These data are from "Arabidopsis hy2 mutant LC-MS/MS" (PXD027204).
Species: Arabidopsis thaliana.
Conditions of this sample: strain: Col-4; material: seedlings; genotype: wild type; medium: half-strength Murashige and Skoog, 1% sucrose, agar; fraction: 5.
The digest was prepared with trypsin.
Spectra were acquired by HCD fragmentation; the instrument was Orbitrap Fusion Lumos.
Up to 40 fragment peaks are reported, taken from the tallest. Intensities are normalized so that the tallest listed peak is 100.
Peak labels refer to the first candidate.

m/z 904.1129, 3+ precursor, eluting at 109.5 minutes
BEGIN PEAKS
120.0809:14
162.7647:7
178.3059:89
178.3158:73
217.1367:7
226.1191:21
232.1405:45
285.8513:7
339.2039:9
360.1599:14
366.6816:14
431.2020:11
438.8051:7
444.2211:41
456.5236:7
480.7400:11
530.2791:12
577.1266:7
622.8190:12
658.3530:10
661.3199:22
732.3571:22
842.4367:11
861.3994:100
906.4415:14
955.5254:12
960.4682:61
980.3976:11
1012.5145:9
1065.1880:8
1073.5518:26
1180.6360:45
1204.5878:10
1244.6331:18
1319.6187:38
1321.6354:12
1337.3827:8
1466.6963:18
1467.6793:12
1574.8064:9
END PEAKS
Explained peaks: y2 232.14, y4 444.22, y6 658.35, y8 906.44, y11 1244.63, y11 2+ 622.82, b3 530.28, b4 661.32, b5 732.36, b6 861.40, b7 960.47, b8 1073.55, b9 1204.59, b10 1319.62, b11 1466.70, y8-CH4SO 842.44, y9-CH4SO 955.53, y11-CH4SO 1180.64, int(PQ) 226.12, int(PQL) 339.20, int(LMD) 360.16, imm(F) 120.08
Candidate: (tmt)-GNEMAEVLMDFPQLTM(ox)TLPDGR
Probability: 0.99
Bonds covered: 13 of 21; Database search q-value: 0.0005